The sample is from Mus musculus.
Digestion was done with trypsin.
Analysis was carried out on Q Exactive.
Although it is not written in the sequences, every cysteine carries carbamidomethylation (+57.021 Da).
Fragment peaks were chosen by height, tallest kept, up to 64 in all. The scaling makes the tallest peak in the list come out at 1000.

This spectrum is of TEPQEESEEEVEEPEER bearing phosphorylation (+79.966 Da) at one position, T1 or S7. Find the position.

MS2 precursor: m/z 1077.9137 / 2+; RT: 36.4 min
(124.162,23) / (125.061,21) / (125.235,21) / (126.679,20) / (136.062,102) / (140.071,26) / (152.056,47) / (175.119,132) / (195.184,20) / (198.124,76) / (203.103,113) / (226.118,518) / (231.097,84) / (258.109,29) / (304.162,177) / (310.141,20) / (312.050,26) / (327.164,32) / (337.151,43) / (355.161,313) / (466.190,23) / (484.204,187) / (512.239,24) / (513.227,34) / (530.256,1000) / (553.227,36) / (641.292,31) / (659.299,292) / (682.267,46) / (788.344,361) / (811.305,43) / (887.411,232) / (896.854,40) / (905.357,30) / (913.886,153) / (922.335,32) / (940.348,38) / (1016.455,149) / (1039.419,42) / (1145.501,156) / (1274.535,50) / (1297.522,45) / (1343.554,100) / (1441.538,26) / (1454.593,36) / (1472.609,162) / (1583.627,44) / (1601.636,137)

What is seen for b2 at 231.097 and y11 at 1441.538 fits S7 and does not fit T1. Answer: S7 (TEPQEES[+79.9663]EEEVEEPEER).

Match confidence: confident
What each peak is:
* 175.12 = y1
* 304.16 = y2
* 530.26 = y4
* 659.30 = y5
* 788.34 = y6
* 887.41 = y7
* 1016.46 = y8
* 1145.50 = y9
* 1274.54 = y10
* 1441.54 = y11
* 231.10 = b2
* 513.23 = y4-NH3
* 641.29 = y5-H2O
* 1343.55 = y11-H3PO4
* 1472.61 = y12-H3PO4
* 1601.64 = y13-H3PO4
* 913.89 = y15-H3PO4²⁺
* 310.14 = b3-H2O
* 203.10 = a2
* 198.12 = int. PQ-CO
* 226.12 = int. PQ
* 258.11 = int. QE
* 337.15 = int. EPQ-H2O
* 355.16 = int. EPQ
* 484.20 = int. EPQE